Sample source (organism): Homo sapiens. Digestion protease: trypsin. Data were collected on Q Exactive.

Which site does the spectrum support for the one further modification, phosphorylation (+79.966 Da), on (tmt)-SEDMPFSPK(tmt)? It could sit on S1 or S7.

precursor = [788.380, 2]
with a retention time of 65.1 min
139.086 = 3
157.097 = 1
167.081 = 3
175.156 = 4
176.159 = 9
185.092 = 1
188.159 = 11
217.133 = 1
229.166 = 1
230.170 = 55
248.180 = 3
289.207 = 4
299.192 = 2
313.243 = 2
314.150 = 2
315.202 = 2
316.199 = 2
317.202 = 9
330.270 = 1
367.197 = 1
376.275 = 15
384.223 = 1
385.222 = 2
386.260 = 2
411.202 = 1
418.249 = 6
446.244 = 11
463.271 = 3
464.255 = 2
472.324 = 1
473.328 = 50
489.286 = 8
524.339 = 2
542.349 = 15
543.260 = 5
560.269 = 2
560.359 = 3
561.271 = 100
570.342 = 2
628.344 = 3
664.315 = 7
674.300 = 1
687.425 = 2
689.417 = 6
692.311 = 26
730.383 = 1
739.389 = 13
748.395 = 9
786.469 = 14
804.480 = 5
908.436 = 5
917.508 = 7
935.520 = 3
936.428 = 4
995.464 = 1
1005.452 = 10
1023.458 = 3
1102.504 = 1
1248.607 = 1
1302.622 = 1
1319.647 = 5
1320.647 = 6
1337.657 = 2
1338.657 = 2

Modified at S7: (tmt)-SEDMPFS(ph)PK(tmt). Fits S7, not S1: b(2) at 446.244, b(3) at 561.271 and b(4) at 692.311.

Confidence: very strong, 99%
Ion assignments: y(1) (376.275), y(2) (473.328), b(1) (317.202), b(2) (446.244), b(3) (561.271), b(4) (692.311), b(6) (936.428), y(3)-H3PO4 (542.349), y(4)-H3PO4 (689.417), y(5)-H3PO4 (786.469), y(6)-H3PO4 (917.508), b(3)-H2O (543.260), b(4)-H2O (674.300), b(7)-H3PO4 (1005.452), b(8)-H3PO4 (1102.504), a(1) (289.207), a(2) (418.249), a(4) (664.315), a(6) (908.436), precursor-H3PO4 2+ (739.389), whole tag (230.170)